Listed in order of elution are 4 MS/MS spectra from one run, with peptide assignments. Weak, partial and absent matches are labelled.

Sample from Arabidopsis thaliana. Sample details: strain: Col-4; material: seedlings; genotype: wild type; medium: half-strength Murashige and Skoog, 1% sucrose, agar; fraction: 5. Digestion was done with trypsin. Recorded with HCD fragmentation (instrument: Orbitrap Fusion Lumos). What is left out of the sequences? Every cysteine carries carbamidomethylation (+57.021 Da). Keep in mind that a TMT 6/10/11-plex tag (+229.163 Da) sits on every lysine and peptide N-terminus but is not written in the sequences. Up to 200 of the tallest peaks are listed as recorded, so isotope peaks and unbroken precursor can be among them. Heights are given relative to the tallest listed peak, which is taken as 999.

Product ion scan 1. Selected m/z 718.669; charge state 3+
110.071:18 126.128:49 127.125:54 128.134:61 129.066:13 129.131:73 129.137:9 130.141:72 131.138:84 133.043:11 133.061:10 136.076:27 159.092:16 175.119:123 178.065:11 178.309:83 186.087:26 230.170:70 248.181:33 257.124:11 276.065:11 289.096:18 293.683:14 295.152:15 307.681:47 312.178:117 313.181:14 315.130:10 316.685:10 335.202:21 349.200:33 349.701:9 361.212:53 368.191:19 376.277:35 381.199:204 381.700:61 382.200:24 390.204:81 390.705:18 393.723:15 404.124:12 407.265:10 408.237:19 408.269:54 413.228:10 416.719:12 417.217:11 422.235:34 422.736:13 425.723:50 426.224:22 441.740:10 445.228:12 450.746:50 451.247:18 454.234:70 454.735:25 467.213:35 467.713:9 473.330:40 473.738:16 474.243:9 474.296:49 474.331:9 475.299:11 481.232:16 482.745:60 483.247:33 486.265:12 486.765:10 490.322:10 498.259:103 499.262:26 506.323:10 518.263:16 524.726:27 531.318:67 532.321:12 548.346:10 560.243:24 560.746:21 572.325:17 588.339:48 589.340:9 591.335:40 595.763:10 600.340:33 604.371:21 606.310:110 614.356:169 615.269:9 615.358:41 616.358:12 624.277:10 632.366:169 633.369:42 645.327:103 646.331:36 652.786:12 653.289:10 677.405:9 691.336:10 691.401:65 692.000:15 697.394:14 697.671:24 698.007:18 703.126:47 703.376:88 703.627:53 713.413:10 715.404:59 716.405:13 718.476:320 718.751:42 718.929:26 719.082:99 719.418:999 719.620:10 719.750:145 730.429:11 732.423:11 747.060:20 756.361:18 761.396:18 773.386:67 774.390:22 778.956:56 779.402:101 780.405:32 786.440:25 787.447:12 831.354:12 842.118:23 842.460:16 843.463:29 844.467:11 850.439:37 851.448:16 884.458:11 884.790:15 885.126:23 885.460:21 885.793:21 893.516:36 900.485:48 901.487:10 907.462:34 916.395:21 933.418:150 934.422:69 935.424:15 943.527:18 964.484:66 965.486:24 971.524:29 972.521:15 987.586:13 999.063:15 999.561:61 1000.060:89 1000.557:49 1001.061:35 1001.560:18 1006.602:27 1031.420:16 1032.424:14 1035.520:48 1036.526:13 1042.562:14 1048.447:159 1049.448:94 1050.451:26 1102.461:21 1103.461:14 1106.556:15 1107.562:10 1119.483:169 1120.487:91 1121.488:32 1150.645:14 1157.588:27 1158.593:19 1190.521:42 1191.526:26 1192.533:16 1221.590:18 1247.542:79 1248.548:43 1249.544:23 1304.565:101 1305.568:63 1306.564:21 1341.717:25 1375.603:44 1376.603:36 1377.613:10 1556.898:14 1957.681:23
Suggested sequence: MLGTM(+15.99)AGGAADCQFWHR
P(correct): 99%
PTMs: oxidation on M5; Calculated monoisotopic mass: 2152.9808 Da; Backbone bonds with an ion: 16 of 16
Ions assigned:
110.071 imm(H)
126.128 tag reporter
127.125 tag reporter
128.134 tag reporter
129.066 internal AG
129.131 tag reporter
129.137 tag reporter
130.141 tag reporter
131.138 tag reporter
133.043 imm(C(cam))
159.092 imm(W)
175.119 y1
186.087 internal AGG
230.170 tag ion
257.124 internal AGGA
276.065 internal DC
289.096 internal CQ
295.152 y2-NH3
312.178 y2
313.181 y2 iso1
315.130 internal GAAD
361.212 b1
404.124 internal DCQ
467.213 y6++
467.713 y6++ iso1
474.296 b2
475.299 b2 iso1
481.232 y3-NH3
498.259 y3
499.262 y3 iso1
524.726 y7++
531.318 b3
532.321 b3 iso1
560.243 y8++
560.746 y8++ iso1
595.763 y9++
604.371 a4
614.356 b4-H2O
615.269 y10-H2O++
615.358 b4-H2O iso1
616.358 b4-H2O iso2
624.277 y10++
632.366 b4
633.369 b4 iso1
645.327 y4
646.331 y4 iso1
652.786 y11++
653.289 y11++ iso1
715.404 b5-CH4SO
716.405 b5-CH4SO iso1
756.361 y5-NH3
761.396 b5-H2O
773.386 y5
774.390 y5 iso1
779.402 b5
780.405 b5 iso1
786.440 b6-CH4SO
787.447 b6-CH4SO iso1
843.463 b7-CH4SO
844.467 b7-CH4SO iso1
850.439 b6
851.448 b6 iso1
900.485 b8-CH4SO
901.487 b8-CH4SO iso1
907.462 b7
916.395 y6-NH3
933.418 y6
934.422 y6 iso1
935.424 y6 iso2
964.484 b8
965.486 b8 iso1
971.524 b9-CH4SO
972.521 b9-CH4SO iso1
1031.420 y7-NH3
1032.424 y7-NH3 iso1
1035.520 b9
1036.526 b9 iso1
1042.562 b10-CH4SO
1048.447 y7
1049.448 y7 iso1
1050.451 y7 iso2
1102.461 y8-NH3
1103.461 y8-NH3 iso1
1106.556 b10
1107.562 b10 iso1
1119.483 y8
1120.487 y8 iso1
1121.488 y8 iso2
1157.588 b11-CH4SO
1158.593 b11-CH4SO iso1
1190.521 y9
1191.526 y9 iso1
1192.533 y9 iso2
1221.590 b11
1247.542 y10
1248.548 y10 iso1
1249.544 y10 iso2
1304.565 y11
1305.568 y11 iso1
1306.564 y11 iso2
1375.603 y12
1376.603 y12 iso1
1377.613 y12 iso2

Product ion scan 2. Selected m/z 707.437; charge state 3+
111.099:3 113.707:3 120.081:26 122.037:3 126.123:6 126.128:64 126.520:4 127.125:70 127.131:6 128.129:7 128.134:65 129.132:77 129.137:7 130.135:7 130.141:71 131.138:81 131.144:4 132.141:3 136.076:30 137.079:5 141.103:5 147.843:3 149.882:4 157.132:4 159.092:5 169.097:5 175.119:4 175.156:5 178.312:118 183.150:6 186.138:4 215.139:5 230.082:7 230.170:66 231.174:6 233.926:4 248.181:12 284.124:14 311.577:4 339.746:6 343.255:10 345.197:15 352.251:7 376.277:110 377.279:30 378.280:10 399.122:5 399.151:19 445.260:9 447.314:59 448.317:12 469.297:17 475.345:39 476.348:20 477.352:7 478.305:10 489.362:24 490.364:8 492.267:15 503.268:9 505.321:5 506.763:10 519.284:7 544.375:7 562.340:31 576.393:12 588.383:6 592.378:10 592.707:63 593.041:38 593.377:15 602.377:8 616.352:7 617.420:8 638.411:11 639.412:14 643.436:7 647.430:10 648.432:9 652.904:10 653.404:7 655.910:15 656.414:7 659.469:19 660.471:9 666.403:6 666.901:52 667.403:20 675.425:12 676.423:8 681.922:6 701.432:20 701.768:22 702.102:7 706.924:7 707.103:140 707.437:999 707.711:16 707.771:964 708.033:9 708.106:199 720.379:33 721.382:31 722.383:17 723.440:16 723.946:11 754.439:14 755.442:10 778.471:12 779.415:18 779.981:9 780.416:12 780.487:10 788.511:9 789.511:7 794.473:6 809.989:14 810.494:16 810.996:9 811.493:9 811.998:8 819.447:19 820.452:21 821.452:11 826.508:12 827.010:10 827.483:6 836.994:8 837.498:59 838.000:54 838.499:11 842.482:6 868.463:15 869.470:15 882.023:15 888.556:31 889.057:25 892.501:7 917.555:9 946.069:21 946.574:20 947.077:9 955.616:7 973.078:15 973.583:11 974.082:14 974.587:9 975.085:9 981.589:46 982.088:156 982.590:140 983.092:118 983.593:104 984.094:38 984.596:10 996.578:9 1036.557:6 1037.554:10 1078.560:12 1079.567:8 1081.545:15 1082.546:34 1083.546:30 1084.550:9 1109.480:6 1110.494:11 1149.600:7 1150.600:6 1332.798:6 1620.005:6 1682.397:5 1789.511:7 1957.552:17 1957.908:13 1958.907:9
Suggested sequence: not identified

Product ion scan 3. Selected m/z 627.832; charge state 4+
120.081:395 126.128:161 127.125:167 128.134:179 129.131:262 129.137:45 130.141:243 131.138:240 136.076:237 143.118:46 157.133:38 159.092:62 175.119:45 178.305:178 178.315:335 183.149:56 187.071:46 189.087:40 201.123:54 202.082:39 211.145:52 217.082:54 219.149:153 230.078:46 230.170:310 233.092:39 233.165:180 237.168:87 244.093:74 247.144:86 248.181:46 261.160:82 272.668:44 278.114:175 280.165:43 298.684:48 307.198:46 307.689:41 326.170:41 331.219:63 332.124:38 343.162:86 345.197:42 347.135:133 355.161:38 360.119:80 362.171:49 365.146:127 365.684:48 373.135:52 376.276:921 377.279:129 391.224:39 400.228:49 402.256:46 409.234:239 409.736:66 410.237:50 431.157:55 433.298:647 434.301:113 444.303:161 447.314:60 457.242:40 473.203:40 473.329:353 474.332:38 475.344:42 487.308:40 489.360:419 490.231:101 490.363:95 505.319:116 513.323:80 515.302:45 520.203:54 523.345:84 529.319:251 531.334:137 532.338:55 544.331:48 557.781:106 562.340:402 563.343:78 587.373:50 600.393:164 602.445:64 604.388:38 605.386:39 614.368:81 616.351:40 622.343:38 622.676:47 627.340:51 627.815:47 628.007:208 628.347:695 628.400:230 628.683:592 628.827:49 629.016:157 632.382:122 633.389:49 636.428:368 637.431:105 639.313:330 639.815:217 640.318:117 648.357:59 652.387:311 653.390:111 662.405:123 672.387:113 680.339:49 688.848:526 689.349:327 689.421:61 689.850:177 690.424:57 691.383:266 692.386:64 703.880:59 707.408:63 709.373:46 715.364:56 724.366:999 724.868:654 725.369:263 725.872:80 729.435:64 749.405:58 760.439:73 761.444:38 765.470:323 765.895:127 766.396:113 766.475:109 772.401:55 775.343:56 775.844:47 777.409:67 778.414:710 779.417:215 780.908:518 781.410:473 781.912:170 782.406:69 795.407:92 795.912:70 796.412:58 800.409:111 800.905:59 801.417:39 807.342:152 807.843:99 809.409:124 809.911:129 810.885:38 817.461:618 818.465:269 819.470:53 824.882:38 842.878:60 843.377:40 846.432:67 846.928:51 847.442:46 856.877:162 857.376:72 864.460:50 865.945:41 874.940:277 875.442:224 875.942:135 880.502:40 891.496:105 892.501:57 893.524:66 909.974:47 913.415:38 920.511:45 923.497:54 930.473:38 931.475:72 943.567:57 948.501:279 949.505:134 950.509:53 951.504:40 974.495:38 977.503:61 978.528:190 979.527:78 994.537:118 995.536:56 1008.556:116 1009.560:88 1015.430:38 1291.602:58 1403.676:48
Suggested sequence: unidentified

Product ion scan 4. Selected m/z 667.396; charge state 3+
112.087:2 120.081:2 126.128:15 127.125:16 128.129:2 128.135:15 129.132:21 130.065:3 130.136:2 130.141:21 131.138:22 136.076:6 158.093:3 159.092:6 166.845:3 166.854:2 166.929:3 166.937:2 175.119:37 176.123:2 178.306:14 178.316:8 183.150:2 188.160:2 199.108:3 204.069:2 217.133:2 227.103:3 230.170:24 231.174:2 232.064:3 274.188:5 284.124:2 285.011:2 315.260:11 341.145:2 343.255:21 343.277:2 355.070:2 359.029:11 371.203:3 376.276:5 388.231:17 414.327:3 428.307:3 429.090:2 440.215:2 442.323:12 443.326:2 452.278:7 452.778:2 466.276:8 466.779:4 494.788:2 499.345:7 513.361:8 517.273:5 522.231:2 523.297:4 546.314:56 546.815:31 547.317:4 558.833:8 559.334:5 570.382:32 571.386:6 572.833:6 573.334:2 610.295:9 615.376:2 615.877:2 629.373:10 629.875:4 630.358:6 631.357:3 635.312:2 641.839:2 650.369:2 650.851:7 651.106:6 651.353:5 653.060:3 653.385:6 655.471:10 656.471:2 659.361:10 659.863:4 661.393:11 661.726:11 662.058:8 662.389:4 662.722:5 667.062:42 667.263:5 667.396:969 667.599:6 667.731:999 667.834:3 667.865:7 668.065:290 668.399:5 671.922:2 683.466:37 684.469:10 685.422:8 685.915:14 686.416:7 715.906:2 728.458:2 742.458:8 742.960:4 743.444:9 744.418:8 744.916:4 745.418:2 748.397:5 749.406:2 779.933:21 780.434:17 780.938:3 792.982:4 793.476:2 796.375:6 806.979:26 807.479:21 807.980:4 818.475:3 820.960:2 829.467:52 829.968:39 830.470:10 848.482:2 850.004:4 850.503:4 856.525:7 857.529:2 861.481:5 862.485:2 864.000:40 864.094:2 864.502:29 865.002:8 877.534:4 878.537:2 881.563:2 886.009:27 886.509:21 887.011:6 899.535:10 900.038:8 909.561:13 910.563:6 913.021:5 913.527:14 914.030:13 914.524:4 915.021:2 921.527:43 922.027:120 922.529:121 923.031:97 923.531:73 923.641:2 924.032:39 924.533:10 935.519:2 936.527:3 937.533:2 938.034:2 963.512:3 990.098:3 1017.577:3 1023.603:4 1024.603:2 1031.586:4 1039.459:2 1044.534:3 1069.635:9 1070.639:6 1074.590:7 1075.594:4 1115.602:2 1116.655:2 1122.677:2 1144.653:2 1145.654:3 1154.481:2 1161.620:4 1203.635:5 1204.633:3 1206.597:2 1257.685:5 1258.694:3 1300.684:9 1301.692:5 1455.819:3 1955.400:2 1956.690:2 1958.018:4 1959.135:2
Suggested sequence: unassigned